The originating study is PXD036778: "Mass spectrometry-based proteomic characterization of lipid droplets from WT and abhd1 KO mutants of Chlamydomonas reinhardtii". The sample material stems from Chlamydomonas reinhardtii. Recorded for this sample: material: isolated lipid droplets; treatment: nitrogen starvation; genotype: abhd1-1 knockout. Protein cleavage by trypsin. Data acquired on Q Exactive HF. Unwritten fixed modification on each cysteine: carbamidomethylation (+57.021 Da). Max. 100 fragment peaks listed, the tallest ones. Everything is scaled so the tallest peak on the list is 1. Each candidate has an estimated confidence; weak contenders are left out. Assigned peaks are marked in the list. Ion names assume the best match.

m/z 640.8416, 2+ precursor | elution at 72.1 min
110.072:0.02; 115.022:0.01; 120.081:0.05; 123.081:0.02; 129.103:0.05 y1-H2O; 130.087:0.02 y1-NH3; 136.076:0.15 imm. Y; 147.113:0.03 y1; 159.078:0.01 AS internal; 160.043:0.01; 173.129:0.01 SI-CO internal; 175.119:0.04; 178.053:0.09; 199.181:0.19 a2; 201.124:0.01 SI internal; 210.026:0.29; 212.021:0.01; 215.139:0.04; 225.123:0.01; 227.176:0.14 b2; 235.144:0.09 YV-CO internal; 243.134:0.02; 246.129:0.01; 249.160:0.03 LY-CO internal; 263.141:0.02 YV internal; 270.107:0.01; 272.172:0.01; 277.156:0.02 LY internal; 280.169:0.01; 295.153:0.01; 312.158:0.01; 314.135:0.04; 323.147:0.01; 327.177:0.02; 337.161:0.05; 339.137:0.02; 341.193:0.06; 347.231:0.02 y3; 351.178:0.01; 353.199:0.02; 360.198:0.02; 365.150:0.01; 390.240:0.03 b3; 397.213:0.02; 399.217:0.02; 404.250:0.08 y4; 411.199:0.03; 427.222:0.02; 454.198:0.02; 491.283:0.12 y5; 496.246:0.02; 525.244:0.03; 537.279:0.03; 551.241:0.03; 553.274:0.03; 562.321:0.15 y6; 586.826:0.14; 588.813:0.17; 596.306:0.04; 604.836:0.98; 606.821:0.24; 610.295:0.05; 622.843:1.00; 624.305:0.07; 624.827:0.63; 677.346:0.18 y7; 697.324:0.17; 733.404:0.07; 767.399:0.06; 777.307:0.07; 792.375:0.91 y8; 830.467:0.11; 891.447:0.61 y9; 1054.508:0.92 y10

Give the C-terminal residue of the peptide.
That is lysine (K).

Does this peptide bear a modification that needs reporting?
No.

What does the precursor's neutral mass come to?
1279.669 Da = 2 × (m/z − 1.00728).

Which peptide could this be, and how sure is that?
1. LLYVDDASGSIK 99%

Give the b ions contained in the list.
b2 and b3.

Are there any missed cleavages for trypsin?
None.

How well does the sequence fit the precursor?
Using the theoretical m/z of 640.8403, one obtains an error of +2.1 ppm.

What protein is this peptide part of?
protein disulfide-isomerase (CHLRE_07g328150v5, A8IHI1), residues 107 to 118.